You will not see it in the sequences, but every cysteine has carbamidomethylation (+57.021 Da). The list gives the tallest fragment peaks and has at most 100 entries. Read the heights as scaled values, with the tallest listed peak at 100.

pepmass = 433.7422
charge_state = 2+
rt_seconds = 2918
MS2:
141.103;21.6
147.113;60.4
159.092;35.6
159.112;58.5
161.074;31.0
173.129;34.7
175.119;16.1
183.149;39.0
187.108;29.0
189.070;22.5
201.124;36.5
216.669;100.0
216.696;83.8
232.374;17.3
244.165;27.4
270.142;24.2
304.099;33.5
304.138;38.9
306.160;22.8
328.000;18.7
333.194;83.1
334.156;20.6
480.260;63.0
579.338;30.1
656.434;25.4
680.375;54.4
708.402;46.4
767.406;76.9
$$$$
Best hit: VSTVFWK
Reliability: 0.99
Formula: C43H63N9O10 | Error: +0.1 ppm | Cleavages seen: 5 of 6 | Protein: Eukaryotic translation initiation factor 3 subunit A (EIF3A, A0AAA9S6A7)
Identified fragments:
- 333.194: y2
- 767.406: y6
- 480.260: y3
- 147.113: y1
- 159.112: a2
- 680.375: y5
- 201.124: internal TV
- 159.092: imm. W
- 173.129: internal TV-CO
- 187.108: b2
- 270.142: b3-H2O
- 306.160: internal FW-CO
- 334.156: internal FW

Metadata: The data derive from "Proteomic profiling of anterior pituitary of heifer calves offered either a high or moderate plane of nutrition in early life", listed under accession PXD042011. Sample: Bos taurus. Conditions of this sample: material: anterior pituitary; time: 21 weeks of age. The peptides result from digestion with trypsin. Instrument used: Q Exactive HF. Fragmentation used: HCD.